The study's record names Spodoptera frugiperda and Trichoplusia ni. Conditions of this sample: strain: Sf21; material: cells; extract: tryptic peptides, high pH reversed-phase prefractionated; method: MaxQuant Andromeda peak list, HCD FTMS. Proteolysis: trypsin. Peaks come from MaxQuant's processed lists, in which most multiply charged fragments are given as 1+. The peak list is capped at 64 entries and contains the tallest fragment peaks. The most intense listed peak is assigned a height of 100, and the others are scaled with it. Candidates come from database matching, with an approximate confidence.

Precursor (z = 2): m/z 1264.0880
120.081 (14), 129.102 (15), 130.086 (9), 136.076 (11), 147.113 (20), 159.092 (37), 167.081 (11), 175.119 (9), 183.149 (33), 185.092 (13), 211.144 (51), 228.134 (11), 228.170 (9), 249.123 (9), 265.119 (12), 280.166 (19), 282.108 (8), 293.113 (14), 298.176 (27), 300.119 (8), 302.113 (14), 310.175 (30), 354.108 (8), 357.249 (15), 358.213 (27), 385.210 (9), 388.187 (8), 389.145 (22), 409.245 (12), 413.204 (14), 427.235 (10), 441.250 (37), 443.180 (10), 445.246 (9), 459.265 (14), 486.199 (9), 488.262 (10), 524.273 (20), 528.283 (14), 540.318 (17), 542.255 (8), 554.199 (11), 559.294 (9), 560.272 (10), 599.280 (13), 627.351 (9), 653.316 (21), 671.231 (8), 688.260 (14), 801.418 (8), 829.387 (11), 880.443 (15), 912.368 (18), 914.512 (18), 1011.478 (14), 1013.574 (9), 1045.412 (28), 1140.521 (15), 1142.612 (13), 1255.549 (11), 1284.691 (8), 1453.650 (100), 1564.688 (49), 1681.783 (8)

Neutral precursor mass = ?
2526.161 Da, obtained as 2 × (m/z − 1.00728).

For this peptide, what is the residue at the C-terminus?
K = lysine.

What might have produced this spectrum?
WDSPLFTVQPTDEMNLEDVYK
Certainty: firm
Other contenders: nothing close

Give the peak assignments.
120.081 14 immonium F
129.102 15 y1-H2O
130.086 9 y1-NH3
136.076 11 immonium Y
147.113 20 y1
159.092 37 immonium W
167.081 11 internal SP-H2O
175.119 9 ?
183.149 33 internal PL-CO
185.092 13 internal SP
211.144 51 internal PL
228.134 11 internal VQ
228.170 9 ?
249.123 9 internal FT
265.119 12 ?
280.166 19 internal SPL-H2O
282.108 8 internal DSP-H2O
293.113 14 ?
298.176 27 internal SPL
300.119 8 internal DSP
302.113 14 b2
310.175 30 y2
354.108 8 ?
357.249 15 ?
358.213 27 internal PLF
385.210 9 ?
388.187 8 ?
389.145 22 b3
409.245 12 y3
413.204 14 internal DSPL
427.235 10 ?
441.250 37 ?
443.180 10 internal PTDE
445.246 9 internal SPLF
459.265 14 ?
486.199 9 b4
488.262 10 ?
524.273 20 y4
528.283 14 ?
540.318 17 ?
542.255 8 ?
554.199 11 ?
559.294 9 ?
560.272 10 ?
599.280 13 b5
627.351 9 ?
653.316 21 y5
671.231 8 ?
688.260 14 internal PTDEMN
801.418 8 ?
829.387 11 b7-H2O
880.443 15 y7
912.368 18 ?
914.512 18 ?
1011.478 14 y8
1013.574 9 ?
1045.412 28 ?
1140.521 15 y9
1142.612 13 ?
1255.549 11 y10
1284.691 8 ?
1453.650 100 y12
1564.688 49 y13-NH3
1681.783 8 ?

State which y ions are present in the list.
y1, y2, y3, y4, y5, y7, y8, y9, y10 and y12.

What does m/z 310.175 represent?
You are looking at y2 at m/z 310.175, which corresponds to the last 2 residues (YK), charge 1+.

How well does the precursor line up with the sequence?
Error -0.4 ppm vs. calculated m/z 1264.0885.

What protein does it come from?
Protein KTI12 homolog (LOC118279889, A0A9R0E4Q6, Spodoptera frugiperda), residues 158 to 178.